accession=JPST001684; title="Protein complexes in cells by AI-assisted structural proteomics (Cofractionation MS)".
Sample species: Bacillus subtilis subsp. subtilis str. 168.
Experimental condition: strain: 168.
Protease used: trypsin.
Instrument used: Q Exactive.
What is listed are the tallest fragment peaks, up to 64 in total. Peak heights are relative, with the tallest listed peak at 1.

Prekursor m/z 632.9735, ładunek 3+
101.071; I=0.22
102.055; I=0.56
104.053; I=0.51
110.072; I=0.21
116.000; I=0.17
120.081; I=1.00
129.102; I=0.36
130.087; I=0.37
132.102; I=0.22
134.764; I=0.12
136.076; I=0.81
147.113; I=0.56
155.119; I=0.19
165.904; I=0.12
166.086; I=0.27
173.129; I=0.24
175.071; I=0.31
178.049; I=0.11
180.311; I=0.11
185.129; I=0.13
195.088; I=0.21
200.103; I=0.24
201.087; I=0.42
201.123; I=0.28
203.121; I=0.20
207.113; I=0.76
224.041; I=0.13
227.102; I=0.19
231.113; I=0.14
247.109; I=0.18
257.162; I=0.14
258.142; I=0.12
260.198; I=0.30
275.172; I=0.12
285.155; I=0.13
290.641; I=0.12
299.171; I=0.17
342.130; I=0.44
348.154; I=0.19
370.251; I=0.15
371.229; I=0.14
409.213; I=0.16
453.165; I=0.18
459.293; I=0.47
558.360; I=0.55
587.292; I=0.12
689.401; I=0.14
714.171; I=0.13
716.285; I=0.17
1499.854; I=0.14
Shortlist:
#1 VM[Oxidation]QPEDLAEYM[Oxidation]VAQLK (prob. 0.90)
Modifications: oxidation on M2 and oxidation on M11; Molecular formula: C82H133N19O28S2; Precursor error: -1.2 ppm; Matched intensity: 43%; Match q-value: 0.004; Source protein: Uncharacterized oxidoreductase YoxD (yoxD, P14802); Position in protein: 206-221; Measured neutral mass: 1895.899 Da
Interpreted peaks: 101.071 immonium Q, 102.055 immonium E, 104.053 immonium M, 129.102 y1-H2O, 130.087 y1-NH3, 136.076 immonium Y, 147.113 y1, 247.109 b2, 260.198 y2, 299.171 int. VAQ, 342.130 int. PED, 371.229 y3-NH3, 459.293 y4, 558.360 y5, 716.285 b6